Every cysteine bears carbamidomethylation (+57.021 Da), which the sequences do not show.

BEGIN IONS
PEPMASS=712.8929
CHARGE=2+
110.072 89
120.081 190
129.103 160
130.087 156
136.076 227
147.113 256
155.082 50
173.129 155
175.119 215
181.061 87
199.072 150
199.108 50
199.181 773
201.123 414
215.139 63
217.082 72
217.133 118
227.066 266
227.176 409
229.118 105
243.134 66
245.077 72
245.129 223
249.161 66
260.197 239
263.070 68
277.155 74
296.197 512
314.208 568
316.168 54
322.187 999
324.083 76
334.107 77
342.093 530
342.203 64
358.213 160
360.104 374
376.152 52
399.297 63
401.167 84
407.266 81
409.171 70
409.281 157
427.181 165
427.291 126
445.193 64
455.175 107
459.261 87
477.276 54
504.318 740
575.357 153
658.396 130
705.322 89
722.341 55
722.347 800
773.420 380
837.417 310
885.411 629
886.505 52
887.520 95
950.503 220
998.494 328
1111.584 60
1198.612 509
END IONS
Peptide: LISLLYPTSDFR
Estimated confidence: 0.99
Modified residues: none
Formula: C67H105N15O19
Precursor error: +0.1 ppm
Cleavages seen: 7 of 11
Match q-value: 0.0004
Species: Spodoptera frugiperda
Observed mass: 1423.771 Da
Residues the ladder does not order: P7-D10
Fragment matches: 322.187 y2, 722.347 y6, 199.181 a2, 885.411 y7, 314.208 b3, 296.197 b3-H2O, 1198.612 y10, 201.123 int(IS), 227.176 b2, 998.494 y8, 136.076 imm. Y, 175.119 y1, 120.081 imm. F, 409.281 b4-H2O, 173.129 int(IS-CO), 427.291 b4, 705.322 y6-NH3, 401.167 int(PTSD), 277.155 int(LY), 249.161 int(LY-CO), 399.297 a4, 1111.584 y9, 199.108 int(PT)

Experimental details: The study covers Spodoptera frugiperda and Trichoplusia ni. Protein cleavage by trypsin. Where isotope peaks gave a fragment's charge, it was converted to its singly charged m/z.